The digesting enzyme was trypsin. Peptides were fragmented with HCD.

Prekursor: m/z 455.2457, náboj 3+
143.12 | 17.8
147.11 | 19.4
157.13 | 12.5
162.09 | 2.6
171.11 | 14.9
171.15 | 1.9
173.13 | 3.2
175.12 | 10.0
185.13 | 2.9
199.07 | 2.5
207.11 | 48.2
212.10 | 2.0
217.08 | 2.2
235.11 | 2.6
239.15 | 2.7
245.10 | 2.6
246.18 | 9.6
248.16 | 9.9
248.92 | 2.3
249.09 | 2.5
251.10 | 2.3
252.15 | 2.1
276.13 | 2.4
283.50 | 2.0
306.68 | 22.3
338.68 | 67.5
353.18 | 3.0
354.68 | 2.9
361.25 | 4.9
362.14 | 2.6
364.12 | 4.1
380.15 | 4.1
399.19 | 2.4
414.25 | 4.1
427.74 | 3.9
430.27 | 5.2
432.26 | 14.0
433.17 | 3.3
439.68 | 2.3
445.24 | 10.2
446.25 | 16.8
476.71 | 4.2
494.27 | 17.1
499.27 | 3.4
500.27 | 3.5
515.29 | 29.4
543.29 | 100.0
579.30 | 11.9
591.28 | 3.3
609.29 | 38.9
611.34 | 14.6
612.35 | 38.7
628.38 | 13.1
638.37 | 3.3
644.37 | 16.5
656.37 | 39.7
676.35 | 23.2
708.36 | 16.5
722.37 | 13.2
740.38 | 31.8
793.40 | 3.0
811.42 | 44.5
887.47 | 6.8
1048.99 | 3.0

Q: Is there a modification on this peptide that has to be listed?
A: Yes, namely oxidation on M10.

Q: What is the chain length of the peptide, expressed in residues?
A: A total of 12 residues.

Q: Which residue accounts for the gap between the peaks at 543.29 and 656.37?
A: Spacing 113.08 -> leucine or isoleucine (L/I), residue mass 113.08.

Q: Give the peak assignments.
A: {"543.29": "b5", "656.37": "b6", "609.29": "y5", "515.29": "a5", "147.11": "y1", "494.27": "y4", "708.36": "y6", "628.38": "a6", "246.18": "y2", "430.27": "y4-CH4SO", "364.12": "internal DTM(+15.99)", "414.25": "b4", "591.28": "y5-H2O", "638.37": "b6-H2O", "354.68": "y6++", "239.15": "b2-NH3"}

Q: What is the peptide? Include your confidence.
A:
1) VRGTEIVDTM(+15.99)VK: 0.99

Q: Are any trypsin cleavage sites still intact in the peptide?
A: Total missed: 1 (after R2).

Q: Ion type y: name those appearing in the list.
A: y1, y2, y4, y5 and y6.

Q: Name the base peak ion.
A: m/z 543.29 is labelled b5, which refers to the first 5 residues (VRGTE), charge 1+.